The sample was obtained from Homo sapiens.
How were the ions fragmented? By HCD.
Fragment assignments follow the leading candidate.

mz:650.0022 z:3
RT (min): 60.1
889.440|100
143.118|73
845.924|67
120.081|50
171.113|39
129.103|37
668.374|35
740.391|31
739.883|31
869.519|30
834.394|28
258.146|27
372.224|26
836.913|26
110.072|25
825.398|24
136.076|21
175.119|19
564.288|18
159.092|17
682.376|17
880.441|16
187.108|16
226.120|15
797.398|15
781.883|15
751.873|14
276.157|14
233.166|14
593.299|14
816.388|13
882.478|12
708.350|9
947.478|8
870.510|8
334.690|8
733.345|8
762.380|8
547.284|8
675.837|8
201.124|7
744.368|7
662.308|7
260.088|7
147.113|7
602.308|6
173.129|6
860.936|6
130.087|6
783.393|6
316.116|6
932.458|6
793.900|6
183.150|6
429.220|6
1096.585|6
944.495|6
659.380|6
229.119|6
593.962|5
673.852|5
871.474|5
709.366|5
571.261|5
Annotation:
- 147.11: y1+ +K
- 276.16: y2+ +E
- 547.28: y4+ +RD
- 662.31: y5+ +D
- 733.35: y6+ +A
- 834.39: y7+ +T
- 947.48: y8+ +L
- 682.38: y11++ +RFI
- 739.88: y12++ +D
- 797.40: y13++ +D
- 845.92: y14++ +P
- 564.29: y14+++
- 889.44: y15++ +S
- 593.30: y15+++
- 171.11: b2+ +AV
- 258.15: b3+ +S
- 836.91: b15++
- 129.10: y1-H2O+
- 130.09: y1-NH3+
- 816.39: y7-H2O+
- 673.85: y11-NH3++
- 880.44: y15-H2O++
- 1096.59: b10-H2O+
- 143.12: a2+
- 187.11: internal VS
- 744.37: internal PDDRFI
- 120.08: Imm-F
- 740.39: y12++ isotope
Ranking:
  AVSPDDRFILTADRDEK (0.99)
Modifications: none
Monoisotopic mass: 1946.9698 Da
Precursor error: +7.7 ppm
Share of listed intensity explained: 63%
Backbone bonds with an ion: 12 of 16
Organism: Homo sapiens
Neutral mass: 1946.985 Da